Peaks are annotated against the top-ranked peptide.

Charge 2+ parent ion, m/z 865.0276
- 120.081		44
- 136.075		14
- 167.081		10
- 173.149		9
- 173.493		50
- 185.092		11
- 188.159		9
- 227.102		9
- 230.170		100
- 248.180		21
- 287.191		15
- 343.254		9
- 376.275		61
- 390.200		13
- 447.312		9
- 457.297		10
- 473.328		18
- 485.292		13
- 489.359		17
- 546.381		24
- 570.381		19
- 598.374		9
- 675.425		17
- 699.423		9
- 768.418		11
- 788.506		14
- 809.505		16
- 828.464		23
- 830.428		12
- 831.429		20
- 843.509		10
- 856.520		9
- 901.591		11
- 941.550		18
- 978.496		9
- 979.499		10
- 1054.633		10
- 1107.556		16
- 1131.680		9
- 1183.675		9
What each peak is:
376.275 y1 +K[TMT6plex]
489.359 y2 +L
546.381 y3 +G
675.425 y4 +E
788.506 y5 +L
901.591 y6 +L
1131.680 y8 +TE
287.191 b1 +[TMT6plex]-G
485.292 b3 +PT
598.374 b4 +L
699.423 b5 +T
828.464 b6 +E
941.550 b7 +L
1054.633 b8 +L
1183.675 b9 +E
457.297 a3
570.381 a4
856.520 prec-NH3^2
230.170 cleaved tag
Candidate peptides:
- [TMT6plex]-GPTLTELLEGLK[TMT6plex] (near certain, 99%)
Modified residues: a TMT 6/10/11-plex tag on the N-terminus and a TMT 6/10/11-plex tag on K12
Molecular formula: C73[13C]8H139N15[15N]2O23
Monoisotopic mass: 1728.0439 Da
Share of listed intensity explained: 55%
Neutral mass: 1728.041 Da
Residues the ladder does not order: P2-T3

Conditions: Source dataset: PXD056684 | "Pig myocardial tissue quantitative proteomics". In terms of species, the sample is from Sus scrofa domesticus. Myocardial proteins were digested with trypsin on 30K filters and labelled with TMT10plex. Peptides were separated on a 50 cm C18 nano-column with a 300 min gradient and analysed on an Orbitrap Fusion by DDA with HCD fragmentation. Sample details: strain: Large White; material: myocardial tissue. Proteins were digested with trypsin. Instrument: Orbitrap Fusion, HCD.